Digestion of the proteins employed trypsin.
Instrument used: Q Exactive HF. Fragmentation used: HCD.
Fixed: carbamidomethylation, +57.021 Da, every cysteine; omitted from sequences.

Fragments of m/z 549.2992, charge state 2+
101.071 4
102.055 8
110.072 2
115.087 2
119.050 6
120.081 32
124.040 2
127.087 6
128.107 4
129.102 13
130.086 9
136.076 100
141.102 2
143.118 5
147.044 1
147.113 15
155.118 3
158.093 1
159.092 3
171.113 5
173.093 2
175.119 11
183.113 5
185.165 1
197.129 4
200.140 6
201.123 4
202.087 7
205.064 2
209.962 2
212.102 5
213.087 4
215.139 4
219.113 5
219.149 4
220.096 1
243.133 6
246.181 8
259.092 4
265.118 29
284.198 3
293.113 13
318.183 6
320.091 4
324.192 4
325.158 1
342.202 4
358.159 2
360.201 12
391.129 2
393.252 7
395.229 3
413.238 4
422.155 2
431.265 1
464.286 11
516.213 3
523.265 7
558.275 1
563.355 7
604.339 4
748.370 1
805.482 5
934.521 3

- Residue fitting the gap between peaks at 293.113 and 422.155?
  Observed 129.042, residue mass 129.043, matched to glutamate (E).

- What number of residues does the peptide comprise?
  9 residues.

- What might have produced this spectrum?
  {"YEELVAFVK": "very high, 99%"}

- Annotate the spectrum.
  102.06	immonium E
120.08	immonium F
129.10	y1-18
130.09	y1-17
136.08	immonium Y
143.12	int(VA-28)
147.11	y1
171.11	int(VA)
215.14	int(EL-28)
219.11	int(AF)
243.13	int(EL)
246.18	y2
259.09	int(EE)
265.12	a2
284.20	int(LVA)
293.11	b2
318.18	int(VAF)
324.19	int(ELV-18)
342.20	int(ELV)
393.25	y3
413.24	int(ELVA)
422.16	b3
431.27	int(LVAF)
464.29	y4
563.36	y5
805.48	y7
934.52	y8